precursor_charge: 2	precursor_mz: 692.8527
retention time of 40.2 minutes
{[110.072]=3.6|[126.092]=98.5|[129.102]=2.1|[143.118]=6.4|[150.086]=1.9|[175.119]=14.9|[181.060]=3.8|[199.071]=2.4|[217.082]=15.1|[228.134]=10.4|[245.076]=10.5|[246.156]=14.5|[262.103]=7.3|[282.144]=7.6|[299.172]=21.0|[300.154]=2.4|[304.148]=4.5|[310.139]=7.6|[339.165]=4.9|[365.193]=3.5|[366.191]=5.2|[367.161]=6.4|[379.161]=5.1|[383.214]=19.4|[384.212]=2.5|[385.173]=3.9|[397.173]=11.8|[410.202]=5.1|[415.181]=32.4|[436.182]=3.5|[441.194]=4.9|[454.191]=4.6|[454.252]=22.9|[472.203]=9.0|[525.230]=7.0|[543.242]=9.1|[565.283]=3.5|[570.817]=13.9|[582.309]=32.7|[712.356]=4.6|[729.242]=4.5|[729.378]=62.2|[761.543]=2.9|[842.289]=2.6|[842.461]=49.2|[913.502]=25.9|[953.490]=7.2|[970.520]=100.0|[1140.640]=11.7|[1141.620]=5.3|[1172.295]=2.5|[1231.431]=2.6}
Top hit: DEK[Acetyl]GALFQAHAR (confidence 99%)
PTMs: acetylation on K3; Calculated mass: 1383.6895 Da; Neutral mass: 1383.691 Da; Order not shown by the fragments: D1-E2
Peak identities: 110.072 is imm. H, 126.092 is imm. K(ac)-NH3, 143.118 is imm. K(ac), 175.119 is y1, 217.082 is a2, 228.134 is int. K[Acetyl]G, 245.076 is b2, 246.156 is y2, 282.144 is int. EK[Acetyl]-H2O, 299.172 is int. K[Acetyl]GA, 300.154 is int. EK[Acetyl], 365.193 is y6++, 366.191 is y3-NH3, 383.214 is y3, 397.173 is b3-H2O, 415.181 is b3, 454.191 is b4-H2O, 454.252 is y4, 472.203 is b4, 525.230 is b5-H2O, 543.242 is b5, 565.283 is y5-NH3, 570.817 is y10++, 582.309 is y5, 712.356 is y6-NH3, 729.378 is y6, 842.461 is y7, 913.502 is y8, 953.490 is y9-NH3, 970.520 is y9

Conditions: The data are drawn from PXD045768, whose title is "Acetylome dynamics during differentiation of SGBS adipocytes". The sample material stems from Homo sapiens. Protease: trypsin. Measurements were performed with Q Exactive HF as the instrument.